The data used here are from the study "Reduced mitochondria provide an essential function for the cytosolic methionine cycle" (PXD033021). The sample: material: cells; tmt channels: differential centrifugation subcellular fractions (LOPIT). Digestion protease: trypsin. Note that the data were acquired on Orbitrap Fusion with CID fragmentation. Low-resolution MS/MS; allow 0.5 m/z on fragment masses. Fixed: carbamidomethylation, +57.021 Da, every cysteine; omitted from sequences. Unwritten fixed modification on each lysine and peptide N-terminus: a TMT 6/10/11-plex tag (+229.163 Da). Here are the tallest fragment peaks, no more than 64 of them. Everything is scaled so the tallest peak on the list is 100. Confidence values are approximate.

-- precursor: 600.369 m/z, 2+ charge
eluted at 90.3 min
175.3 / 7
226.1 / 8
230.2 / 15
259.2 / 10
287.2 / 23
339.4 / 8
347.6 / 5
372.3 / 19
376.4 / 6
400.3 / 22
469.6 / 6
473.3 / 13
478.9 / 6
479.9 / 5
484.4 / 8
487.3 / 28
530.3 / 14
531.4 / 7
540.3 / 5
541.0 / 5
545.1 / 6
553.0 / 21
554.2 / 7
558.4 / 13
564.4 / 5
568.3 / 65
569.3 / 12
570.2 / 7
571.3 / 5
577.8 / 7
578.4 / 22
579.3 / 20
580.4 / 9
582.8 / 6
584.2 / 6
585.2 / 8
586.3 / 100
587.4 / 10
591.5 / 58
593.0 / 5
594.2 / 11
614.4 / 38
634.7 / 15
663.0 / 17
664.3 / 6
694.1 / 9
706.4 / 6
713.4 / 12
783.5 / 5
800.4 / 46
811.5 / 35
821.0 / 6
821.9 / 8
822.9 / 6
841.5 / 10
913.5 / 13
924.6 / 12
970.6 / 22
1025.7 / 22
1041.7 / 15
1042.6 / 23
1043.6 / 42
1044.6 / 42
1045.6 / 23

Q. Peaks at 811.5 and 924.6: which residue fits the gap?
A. They sit 113.1 apart, and that matches leucine or isoleucine (L/I) (residue mass 113.1).

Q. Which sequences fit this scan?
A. GISVPQLTR
P(correct): 99%

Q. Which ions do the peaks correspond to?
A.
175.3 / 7 [y1+]
226.1 / 8 [unassigned]
230.2 / 15 [unassigned]
259.2 / 10 [a1+ or y2-NH3+]
287.2 / 23 [b1+]
339.4 / 8 [unassigned]
347.6 / 5 [unassigned]
372.3 / 19 [a2+]
376.4 / 6 [unassigned]
400.3 / 22 [b2+]
469.6 / 6 [unassigned]
473.3 / 13 [unassigned]
478.9 / 6 [unassigned]
479.9 / 5 [unassigned]
484.4 / 8 [unassigned]
487.3 / 28 [b3+]
530.3 / 14 [unassigned]
531.4 / 7 [unassigned]
540.3 / 5 [unassigned]
541.0 / 5 [unassigned]
545.1 / 6 [unassigned]
553.0 / 21 [unassigned]
554.2 / 7 [unassigned]
558.4 / 13 [a4+]
564.4 / 5 [unassigned]
568.3 / 65 [b4-H2O+]
569.3 / 12 [b4-H2O+ 13C]
570.2 / 7 [unassigned]
571.3 / 5 [unassigned]
577.8 / 7 [unassigned]
578.4 / 22 [unassigned]
579.3 / 20 [unassigned]
580.4 / 9 [unassigned]
582.8 / 6 [unassigned]
584.2 / 6 [unassigned]
585.2 / 8 [unassigned]
586.3 / 100 [b4+]
587.4 / 10 [b4+ 13C]
591.5 / 58 [p-H2O++]
593.0 / 5 [unassigned]
594.2 / 11 [unassigned]
614.4 / 38 [y5+]
634.7 / 15 [unassigned]
663.0 / 17 [unassigned]
664.3 / 6 [unassigned]
694.1 / 9 [unassigned]
706.4 / 6 [unassigned]
713.4 / 12 [y6+]
783.5 / 5 [unassigned]
800.4 / 46 [y7+]
811.5 / 35 [b6+]
821.0 / 6 [unassigned]
821.9 / 8 [unassigned]
822.9 / 6 [unassigned]
841.5 / 10 [unassigned]
913.5 / 13 [y8+]
924.6 / 12 [b7+]
970.6 / 22 [unassigned]
1025.7 / 22 [b8+]
1041.7 / 15 [unassigned]
1042.6 / 23 [unassigned]
1043.6 / 42 [unassigned]
1044.6 / 42 [unassigned]
1045.6 / 23 [unassigned]